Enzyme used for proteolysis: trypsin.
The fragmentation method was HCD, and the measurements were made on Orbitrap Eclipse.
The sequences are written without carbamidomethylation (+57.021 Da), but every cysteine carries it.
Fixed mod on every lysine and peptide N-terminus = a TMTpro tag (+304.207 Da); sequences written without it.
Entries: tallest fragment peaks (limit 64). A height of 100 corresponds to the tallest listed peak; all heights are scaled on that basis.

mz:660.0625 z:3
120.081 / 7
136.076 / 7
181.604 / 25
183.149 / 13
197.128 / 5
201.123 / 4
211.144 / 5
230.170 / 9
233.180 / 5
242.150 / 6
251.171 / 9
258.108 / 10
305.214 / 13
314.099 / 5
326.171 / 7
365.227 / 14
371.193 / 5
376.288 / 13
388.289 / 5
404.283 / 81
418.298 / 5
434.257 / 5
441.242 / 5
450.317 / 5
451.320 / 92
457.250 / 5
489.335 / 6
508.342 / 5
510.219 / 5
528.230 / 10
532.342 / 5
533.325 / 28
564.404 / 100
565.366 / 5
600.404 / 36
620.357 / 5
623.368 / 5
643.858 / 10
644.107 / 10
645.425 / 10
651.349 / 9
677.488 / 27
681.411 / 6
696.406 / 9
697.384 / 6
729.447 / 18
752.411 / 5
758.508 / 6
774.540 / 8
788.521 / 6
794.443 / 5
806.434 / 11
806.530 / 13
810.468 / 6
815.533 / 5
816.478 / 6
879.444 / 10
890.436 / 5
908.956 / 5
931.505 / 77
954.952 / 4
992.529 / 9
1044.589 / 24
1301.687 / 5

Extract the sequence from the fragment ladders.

Neutral precursor mass: 1977.166 Da, from m/z 660.0625 at charge 3+.

y series from the C-terminal end, starting value H2O + H+ (19.018):
y1 451.320: +432.302 = K(+304.21)
y2 564.404: +113.084 = L/I
y3 677.488: +113.084 = L/I
y4 806.530: +129.042 = E
From the last y ion to the intact peptide (MH+): 1171.64 = unidentified residues

b series read N-terminus first; origin at a proton (1.007):
b1 404.283: +403.276 = V with the terminal +304.21
b3 600.404: +196.121 = maybe P + V; order not shown
b4 729.447: +129.043 = E
b5 816.478: +87.031 = S
b6 931.505: +115.027 = D
b7 1044.589: +113.084 = L/I
b9 1301.687: +257.098 = maybe A + W, or C(+57.02) + P, or E + Q; order not shown
The whole peptide (MH+ - H2O) lies 658.48 above the last b ion, matching unidentified residues

Given the precursor mass, the b ion at 1044.589 and the y ion at 806.530 break bonds that are 128.06 apart: Q

Result: V<gap 196.121>ESDLQELLK, incomplete where a mass is shown. Any L could be I.

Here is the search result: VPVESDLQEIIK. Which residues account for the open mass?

The gap of 196.121 is PV, calculated 196.121.
Calculated mass 1977.164 Da; observed 1977.166 Da.

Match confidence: confident, 99%
Fragment ions: 197.128 = internal PV, 242.150 = internal LQ, 258.108 = internal QE, 305.214 = cleaved tag, 326.171 = internal PVE, 371.193 = internal LQE, 376.288 = a1+, 404.283 = b1+, 451.320 = y1+, 528.230 = internal PVESD, 564.404 = y2+, 600.404 = b3+, 677.488 = y3+, 729.447 = b4+, 788.521 = y4-H2O+, 806.530 = y4+, 816.478 = b5+, 931.505 = b6+, 1044.589 = b7+, 1301.687 = b9+